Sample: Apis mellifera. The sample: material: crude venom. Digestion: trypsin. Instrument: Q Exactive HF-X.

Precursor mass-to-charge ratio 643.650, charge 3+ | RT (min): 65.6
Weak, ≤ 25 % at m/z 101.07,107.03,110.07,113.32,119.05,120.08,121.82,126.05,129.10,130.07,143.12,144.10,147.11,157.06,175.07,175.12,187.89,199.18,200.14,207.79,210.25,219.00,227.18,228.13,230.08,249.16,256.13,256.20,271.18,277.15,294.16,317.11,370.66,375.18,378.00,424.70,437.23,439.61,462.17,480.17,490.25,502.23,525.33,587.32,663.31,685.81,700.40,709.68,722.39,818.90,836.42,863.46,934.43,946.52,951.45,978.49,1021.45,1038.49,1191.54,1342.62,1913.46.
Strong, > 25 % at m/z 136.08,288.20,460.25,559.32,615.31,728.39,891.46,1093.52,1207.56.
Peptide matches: {"TDREILYSDNYVGDIR": "almost certain"}
Elemental formula: C83H129N23O30; Calculated monoisotopic mass: 1927.9276 Da; Observed mass: 1927.928 Da; Order not shown by the fragments: T1-E4, G13-D14
Fragment annotation: 136.08: imm Y, 175.12: y1, 199.18: int IL-CO, 227.18: int IL, 230.08: int DN, 249.16: int LY-CO, 271.18: y2-NH3, 277.15: int LY, 288.20: y2, 317.11: int SDN, 437.23: b7-H2O(2+), 460.25: y4, 480.17: int YSDN, 502.23: b4, 559.32: y5, 587.32: a5, 615.31: b5, 685.81: b11(2+), 700.40: a6, 722.39: y6, 728.39: b6, 836.42: y7, 863.46: a7, 891.46: b7, 934.43: y8-NH3, 951.45: y8, 978.49: b8, 1021.45: y9-NH3, 1038.49: y9, 1093.52: b9, 1207.56: b10